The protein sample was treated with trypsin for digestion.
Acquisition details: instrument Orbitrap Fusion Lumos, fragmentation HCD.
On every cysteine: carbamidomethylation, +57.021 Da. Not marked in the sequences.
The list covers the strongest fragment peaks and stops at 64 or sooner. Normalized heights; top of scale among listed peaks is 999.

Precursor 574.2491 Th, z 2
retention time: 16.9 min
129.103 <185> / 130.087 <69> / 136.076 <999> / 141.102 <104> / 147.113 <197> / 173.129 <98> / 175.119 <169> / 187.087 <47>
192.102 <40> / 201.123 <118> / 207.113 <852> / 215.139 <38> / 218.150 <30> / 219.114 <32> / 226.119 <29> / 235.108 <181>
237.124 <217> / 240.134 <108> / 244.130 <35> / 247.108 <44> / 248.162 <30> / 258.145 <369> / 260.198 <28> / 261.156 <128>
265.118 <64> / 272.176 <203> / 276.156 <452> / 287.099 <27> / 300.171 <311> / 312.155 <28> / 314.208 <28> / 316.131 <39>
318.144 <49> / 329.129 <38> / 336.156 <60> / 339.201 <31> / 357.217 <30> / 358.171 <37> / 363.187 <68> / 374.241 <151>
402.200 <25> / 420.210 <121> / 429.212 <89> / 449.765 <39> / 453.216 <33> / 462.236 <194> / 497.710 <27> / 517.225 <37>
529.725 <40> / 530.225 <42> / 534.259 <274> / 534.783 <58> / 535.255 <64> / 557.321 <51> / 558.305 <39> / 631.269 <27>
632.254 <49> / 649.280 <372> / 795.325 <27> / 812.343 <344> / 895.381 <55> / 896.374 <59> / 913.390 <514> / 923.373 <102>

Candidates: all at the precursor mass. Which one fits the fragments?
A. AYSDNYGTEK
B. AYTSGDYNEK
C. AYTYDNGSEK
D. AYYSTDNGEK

C, which is AYTYDNGSEK. The b and y ion matches total 4 for A, 6 for B, 9 for C and 4 for D.

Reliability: 99%
What each peak is: 129.103 = y1-H2O, 130.087 = y1-NH3, 136.076 = Imm-Y, 147.113 = y1, 207.113 = a2, 235.108 = b2, 237.124 = internal-YT-CO, 247.108 = internal-YT-H2O, 258.145 = y2-H2O, 265.118 = internal-YT, 276.156 = y2, 287.099 = internal-DNG, 318.144 = b3-H2O, 336.156 = b3, 363.187 = y3, 402.200 = y4-H2O, 420.210 = y4, 517.225 = y5-NH3, 529.725 = y9-H2O++, 530.225 = y9-H2O++ iso1, 631.269 = y6-H2O, 632.254 = y6-NH3, 649.280 = y6, 812.343 = y7, 895.381 = y8-H2O, 913.390 = y8